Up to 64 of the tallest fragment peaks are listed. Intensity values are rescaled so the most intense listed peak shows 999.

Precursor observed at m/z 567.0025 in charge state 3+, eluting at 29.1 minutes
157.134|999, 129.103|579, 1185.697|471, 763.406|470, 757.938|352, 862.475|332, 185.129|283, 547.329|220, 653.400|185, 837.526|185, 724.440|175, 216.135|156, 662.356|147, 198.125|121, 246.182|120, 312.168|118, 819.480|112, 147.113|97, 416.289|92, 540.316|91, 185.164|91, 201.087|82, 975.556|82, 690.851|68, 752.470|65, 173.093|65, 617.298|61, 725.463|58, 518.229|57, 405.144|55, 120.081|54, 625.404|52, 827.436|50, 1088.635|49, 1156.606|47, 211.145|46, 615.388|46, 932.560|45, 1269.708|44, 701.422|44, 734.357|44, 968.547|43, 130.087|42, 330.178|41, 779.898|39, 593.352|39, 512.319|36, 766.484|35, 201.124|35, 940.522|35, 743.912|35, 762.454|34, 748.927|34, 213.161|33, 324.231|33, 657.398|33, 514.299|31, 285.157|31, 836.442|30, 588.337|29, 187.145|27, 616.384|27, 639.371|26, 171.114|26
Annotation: [(147.113, "y1 +K"), (246.182, "y2 +V"), (416.289, "y4 +GI"), (547.329, "y5 +M"), (662.356, "y6 +D"), (763.406, "y7 +T"), (862.475, "y8 +V"), (975.556, "y9 +I"), (1088.635, "y10 +L"), (1185.697, "y11 +P"), (593.352, "y11^2"), (657.398, "y12^2 +K"), (757.938, "y15^2 +GGS"), (185.129, "b2 +AL"), (514.299, "b6"), (724.440, "b8 +PL"), (837.526, "b9 +I"), (129.103, "y1-18"), (130.087, "y1-17"), (748.927, "y15-18^2"), (157.134, "a2"), (171.114, "int(LG)"), (185.164, "int(IV-28)"), (198.125, "int(SK-18)"), (201.124, "int(VT)"), (211.145, "int(PL)"), (213.161, "int(IV)"), (216.135, "int(SK)"), (324.231, "int(PLI)"), (330.178, "int(GGSK)"), (405.144, "int(TDMG)"), (639.371, "int(PLIVTD)")]
ID: ALGGSKPLIVTDMGIVK, 0.99
Molecular formula: C76H135N19O22S | Calculated monoisotopic mass: 1697.9750 Da | Intensity explained: 75% | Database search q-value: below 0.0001 | Protein match: Alcohol dehydrogenase, iron-containing (DVU_2405, Q729E6) | Taxon: Nitratidesulfovibrio vulgaris | Precursor neutral mass: 1697.986 Da
Probably co-isolated: AELGFAQGVLK, charge 2, m/z 566.83; its peaks: b2 201.087, y6 615.388, y7 762.454, y8 819.480, y9 932.560

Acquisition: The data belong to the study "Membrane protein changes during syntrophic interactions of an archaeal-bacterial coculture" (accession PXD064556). Species in the dataset: Nitratidesulfovibrio vulgaris str. Hildenborough and Methanococcus maripaludis S2. Recorded for this sample: material: whole cells; medium: CCMA medium, anaerobic, 37 °C; time: stationary phase. The enzyme used for digestion was trypsin. Fragmentation by HCD; spectra measured on Orbitrap Exploris 480.